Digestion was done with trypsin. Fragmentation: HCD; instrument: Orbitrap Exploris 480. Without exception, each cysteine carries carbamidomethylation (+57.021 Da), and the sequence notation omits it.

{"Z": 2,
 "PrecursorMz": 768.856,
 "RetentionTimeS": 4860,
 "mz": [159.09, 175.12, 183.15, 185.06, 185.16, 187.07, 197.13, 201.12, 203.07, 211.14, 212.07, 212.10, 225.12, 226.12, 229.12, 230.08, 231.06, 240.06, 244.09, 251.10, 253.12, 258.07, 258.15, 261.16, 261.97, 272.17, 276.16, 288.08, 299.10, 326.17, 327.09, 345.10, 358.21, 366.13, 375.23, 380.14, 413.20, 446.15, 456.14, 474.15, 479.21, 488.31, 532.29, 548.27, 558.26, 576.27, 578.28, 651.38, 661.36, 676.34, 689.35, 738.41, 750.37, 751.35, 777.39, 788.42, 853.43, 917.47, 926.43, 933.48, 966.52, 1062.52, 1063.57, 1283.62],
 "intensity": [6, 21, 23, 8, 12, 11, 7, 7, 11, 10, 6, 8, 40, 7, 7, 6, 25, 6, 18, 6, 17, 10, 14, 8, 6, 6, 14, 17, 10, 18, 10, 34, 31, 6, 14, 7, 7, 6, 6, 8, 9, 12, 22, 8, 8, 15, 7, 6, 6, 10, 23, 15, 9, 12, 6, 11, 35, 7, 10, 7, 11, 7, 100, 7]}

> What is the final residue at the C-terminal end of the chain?
The residue is lysine (K).

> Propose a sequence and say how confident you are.
1. DDGGEPIDSYLVEK (firm, 99%)

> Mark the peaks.
y9	1063.57
y7	853.43
b4	345.10
b2	231.06
PI-CO internal	183.15
PIDSYL internal	689.35
y9^2	532.29
PID internal	326.17
GGE internal	244.09
b3	288.08
PIDSY internal	576.27
y6	738.41
y2	276.16
y2-H2O	258.15
y3	375.23
y4	488.31
GE internal	187.07
y8	966.52
a2	203.07
PI internal	211.14
b4-H2O	327.09
IDSY internal	479.21
b5	474.15
ID-CO internal	201.12
ID internal	229.12
PIDS internal	413.20
SY internal	251.10
DSY internal	366.13
DGG internal	230.08
b5-H2O	456.14
a5	446.15

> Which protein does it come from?
Hemolin (A0A8R2M820), residues 5463 to 5476 (shared; other genes: 1).

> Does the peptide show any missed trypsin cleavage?
None were missed.

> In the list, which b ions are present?
b2, b3, b4 and b5.

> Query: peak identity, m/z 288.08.
The ion b3 accounts for m/z 288.08: the first 3 residues (DDG), charge 1+.